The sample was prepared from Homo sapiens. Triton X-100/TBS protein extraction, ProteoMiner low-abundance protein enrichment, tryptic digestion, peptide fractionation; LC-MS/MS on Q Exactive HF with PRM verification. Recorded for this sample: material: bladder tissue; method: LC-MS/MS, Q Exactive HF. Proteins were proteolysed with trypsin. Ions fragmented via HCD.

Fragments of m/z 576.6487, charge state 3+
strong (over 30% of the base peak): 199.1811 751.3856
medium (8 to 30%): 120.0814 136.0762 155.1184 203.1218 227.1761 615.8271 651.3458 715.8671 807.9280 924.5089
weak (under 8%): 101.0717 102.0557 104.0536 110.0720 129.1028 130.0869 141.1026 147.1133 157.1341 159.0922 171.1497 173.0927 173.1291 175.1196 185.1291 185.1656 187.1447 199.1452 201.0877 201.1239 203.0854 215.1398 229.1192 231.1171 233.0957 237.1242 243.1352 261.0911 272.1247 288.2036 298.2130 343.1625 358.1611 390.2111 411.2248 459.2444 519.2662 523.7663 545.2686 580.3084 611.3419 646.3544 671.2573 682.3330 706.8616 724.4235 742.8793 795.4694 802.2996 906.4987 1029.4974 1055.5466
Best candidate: LLAEAALELREENTR
Probability: 99%
Could also be: -
Formula: C73H126N22O26
Theoretical neutral mass: 1726.9214 Da
Backbone bonds with an ion: 10 of 14
Order not shown by the fragments: L9-E12, N13-T14
Fragment ions: 751.3856 is y13++ | 199.1811 is a2+ | 651.3458 is y11++ | 715.8671 is y12++ | 807.9280 is y14++ | 227.1761 is b2+ | 615.8271 is y10++ | 175.1196 is y1+ | 459.2444 is y7++ | 157.1341 is internal-LA-CO | 201.0877 is internal-AE | 185.1291 is internal-LA | 173.0927 is internal-AE-CO | 580.3084 is y9++ | 272.1247 is internal-AEA | 215.1398 is internal-LE-CO | 102.0557 is imm. E | 706.8616 is y12-H2O++ | 298.2130 is b3+ | 1029.4974 is y8-NH3+ | 390.2111 is y3+ | 742.8793 is y13-NH3++ | 523.7663 is y8++ | 343.1625 is internal-AEAA | 243.1352 is internal-LE